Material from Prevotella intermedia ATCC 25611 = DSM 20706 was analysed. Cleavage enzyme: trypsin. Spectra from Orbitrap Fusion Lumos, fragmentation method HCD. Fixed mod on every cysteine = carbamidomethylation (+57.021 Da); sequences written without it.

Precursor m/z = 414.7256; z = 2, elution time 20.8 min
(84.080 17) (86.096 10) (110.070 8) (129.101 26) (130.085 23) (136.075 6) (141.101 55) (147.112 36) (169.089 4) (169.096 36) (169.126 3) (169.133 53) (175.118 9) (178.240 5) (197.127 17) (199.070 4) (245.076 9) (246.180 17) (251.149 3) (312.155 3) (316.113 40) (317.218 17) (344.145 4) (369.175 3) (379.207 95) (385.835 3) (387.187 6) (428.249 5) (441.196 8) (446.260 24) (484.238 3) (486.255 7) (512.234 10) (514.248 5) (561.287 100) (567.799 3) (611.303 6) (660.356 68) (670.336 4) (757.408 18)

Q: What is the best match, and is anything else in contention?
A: APVDEAVK
Chance of being right: 99%
Also possible: none

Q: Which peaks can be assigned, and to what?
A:
y5	561.287
y7++	379.207
y6	660.356
a2	141.101
internal-PV-CO	169.133
internal-DEA	316.113
y1	147.112
b2	169.096
y1-H2O	129.101
y4	446.260
y1-NH3	130.085
y7	757.408
y3	317.218
internal-PV	197.127
K-NH3 immonium	84.080
y2	246.180
b5	512.234
internal-DE	245.076
internal-PVDE	441.196
internal-PVDEAV	611.303
y4-H2O	428.249
internal-VDE	344.145
a5	484.238
internal-PVD	312.155

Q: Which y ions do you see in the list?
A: y1, y2, y3, y4, y5, y6 and y7.

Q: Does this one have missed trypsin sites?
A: No missed cleavages.